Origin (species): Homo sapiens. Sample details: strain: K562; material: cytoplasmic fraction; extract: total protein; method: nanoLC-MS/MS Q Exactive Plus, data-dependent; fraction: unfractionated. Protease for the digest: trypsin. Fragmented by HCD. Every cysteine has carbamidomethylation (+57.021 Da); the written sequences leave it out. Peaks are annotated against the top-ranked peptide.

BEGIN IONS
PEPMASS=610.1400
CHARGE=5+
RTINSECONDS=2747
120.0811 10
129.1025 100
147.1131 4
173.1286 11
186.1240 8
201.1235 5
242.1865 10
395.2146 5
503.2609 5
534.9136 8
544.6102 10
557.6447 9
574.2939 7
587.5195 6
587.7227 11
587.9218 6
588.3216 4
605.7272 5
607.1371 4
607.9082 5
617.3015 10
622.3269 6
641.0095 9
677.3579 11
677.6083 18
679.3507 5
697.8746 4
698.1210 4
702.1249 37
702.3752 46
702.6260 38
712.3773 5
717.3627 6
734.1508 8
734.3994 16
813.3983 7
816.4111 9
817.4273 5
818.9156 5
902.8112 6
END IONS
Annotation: [(147.1131, "y(1) +K"), (574.2939, "y(7)"), (395.2146, "y(9)^2 +SK"), (818.9156, "y(16)^2"), (641.0095, "y(19)^3 +VGK"), (679.3507, "y(20)^3 +D"), (712.3773, "y(21)^3 +V"), (902.8112, "y(27)^3"), (587.5195, "y(29)^5 +KV"), (242.1865, "b(2) +IK"), (129.1025, "y(1)-H2O"), (186.1240, "y(2)-H2O"), (120.0811, "immonium F"), (587.7227, "y(29)^5 isotope"), (587.9218, "y(29)^5 2nd isotope")]
Hits:
  IKVSGLGEKVDVGKDQEFTVKSKGAGGQGK, 0.90
Modifications: none
Molecular formula: C132H224N38O44
Calculated mass: 3045.6459 Da
Cleavages seen: 10 of 29
Protein match: Filamin-A (FLNA, P21333)
Protein positions: 974-1003
Species: Homo sapiens
Observed mass: 3045.664 Da
Order not fixed by the main ion series: S4-K9, V12-K14, D15-K21, S22-K23, G24-G29